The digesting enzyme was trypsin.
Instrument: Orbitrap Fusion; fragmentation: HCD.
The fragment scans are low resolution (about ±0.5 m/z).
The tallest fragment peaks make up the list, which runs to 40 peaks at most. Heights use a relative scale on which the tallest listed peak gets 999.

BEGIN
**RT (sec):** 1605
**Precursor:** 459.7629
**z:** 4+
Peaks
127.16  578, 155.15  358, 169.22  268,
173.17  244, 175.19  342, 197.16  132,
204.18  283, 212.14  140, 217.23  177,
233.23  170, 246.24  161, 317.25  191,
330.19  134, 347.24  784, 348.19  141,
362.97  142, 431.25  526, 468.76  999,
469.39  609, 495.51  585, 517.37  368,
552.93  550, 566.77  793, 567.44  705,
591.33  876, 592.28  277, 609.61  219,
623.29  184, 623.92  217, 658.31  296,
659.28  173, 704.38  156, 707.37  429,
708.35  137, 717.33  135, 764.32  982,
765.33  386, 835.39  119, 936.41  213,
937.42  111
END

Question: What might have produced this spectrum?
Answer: ALRQTHQTPVIMLTAR, almost certain

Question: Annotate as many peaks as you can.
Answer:
175.19 y1
246.24 y2
330.19 y3-NH3
347.24 y3
468.76 b8^2+
517.37 b9^2+
566.77 b10^2+
591.33 y5
592.28 y5 isotope
623.29 b11^2+
704.38 y6
707.37 b6
708.35 b6 isotope
835.39 b7
936.41 b8
937.42 b8 isotope

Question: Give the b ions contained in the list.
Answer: b6, b7, b8, b9, b10 and b11.

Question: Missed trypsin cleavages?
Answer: 1, C-terminal to R3.